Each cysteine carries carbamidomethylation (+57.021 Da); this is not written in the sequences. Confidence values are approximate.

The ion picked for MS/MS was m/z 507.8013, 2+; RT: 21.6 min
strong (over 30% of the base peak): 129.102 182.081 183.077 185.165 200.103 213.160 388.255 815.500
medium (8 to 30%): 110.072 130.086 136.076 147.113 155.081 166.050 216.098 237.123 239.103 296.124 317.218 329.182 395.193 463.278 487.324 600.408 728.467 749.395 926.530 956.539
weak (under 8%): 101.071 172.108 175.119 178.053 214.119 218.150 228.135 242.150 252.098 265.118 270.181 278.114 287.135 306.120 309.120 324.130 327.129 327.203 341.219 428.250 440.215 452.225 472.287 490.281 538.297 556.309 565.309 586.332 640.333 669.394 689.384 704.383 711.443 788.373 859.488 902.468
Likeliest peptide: AQSQLVAGIK
ID confidence: secure
Alternative assignments: n/a
Mods: none
Error: +1.1 ppm
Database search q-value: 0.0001
Protein match: Cystatin-M (CST6, Q15828)
Residues: 77-86
Order not shown by the fragments: G8-I9
Annotated peaks: Imm-Q at 101.07 | y1-H2O at 129.10 | y1-NH3 at 130.09 | y1 at 147.11 | a2 at 172.11 | b2-NH3 at 183.08 | int. LV-CO at 185.17 | b2 at 200.10 | int. LV at 213.16 | int. QS at 216.10 | int. VAG at 228.14 | int. QL at 242.15 | b3 at 287.14 | y3 at 317.22 | int. SQL at 329.18 | int. QLV at 341.22 | y4 at 388.26 | int. SQLV at 428.25 | y9-H2O++ at 463.28 | y9++ at 472.29 | y5 at 487.32 | y6 at 600.41 | y7-NH3 at 711.44 | y7 at 728.47 | y8 at 815.50 | y9-NH3 at 926.53

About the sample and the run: This one is from Homo sapiens. The enzyme used for digestion was trypsin. The instrument used was Q Exactive.